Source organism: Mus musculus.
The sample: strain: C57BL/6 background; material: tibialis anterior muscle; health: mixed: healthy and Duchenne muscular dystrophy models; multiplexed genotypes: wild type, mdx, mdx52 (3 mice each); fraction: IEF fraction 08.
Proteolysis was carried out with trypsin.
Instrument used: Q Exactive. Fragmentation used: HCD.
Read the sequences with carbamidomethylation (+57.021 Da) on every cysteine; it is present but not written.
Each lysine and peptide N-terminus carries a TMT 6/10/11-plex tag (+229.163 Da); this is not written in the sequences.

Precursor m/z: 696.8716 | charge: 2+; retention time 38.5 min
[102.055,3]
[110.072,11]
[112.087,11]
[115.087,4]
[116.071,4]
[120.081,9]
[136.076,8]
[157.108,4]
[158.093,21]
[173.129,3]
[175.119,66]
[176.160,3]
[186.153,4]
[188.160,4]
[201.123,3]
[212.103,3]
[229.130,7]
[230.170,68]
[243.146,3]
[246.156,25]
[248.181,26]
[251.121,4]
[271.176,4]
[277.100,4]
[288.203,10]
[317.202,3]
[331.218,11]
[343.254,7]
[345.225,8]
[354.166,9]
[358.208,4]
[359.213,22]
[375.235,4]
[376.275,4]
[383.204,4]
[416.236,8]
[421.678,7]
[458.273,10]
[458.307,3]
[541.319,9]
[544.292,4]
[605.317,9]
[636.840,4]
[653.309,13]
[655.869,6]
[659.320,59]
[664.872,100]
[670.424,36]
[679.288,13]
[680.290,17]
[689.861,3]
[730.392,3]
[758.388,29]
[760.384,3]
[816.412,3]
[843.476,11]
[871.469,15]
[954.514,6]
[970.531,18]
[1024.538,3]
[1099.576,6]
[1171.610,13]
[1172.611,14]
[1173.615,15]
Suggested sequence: EGQDVIM[Oxidation]SIR - confident, 99%
Modifications: oxidation on M7
Calculated monoisotopic mass: 1391.7282 Da
Precursor mass error: +0.4 ppm
Matched intensity: 64%
Cleavages seen: 9 of 9
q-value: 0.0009
Protein: Striated muscle-specific serine/threonine-protein kinase (Speg, Q62407)
Species: Mus musculus
Stretches of unproven order: none
Fragment annotation:
imm. E	102.055
imm. R-NH3	112.087
y1-H2O	157.108
y1-NH3	158.093
y1	175.119
tag ion	230.170
y2-NH3	271.176
y2	288.203
a1	331.218
y3-NH3	358.208
b1	359.213
y3	375.235
b2	416.236
y4-CH4SO	458.273
b3	544.292
b4	659.320
precursor-CH4SO++	664.872
y6-CH4SO	670.424
a5	730.392
b5	758.388
a6	843.476
b6	871.469
b7-CH4SO	954.514
y9-CH4SO	970.531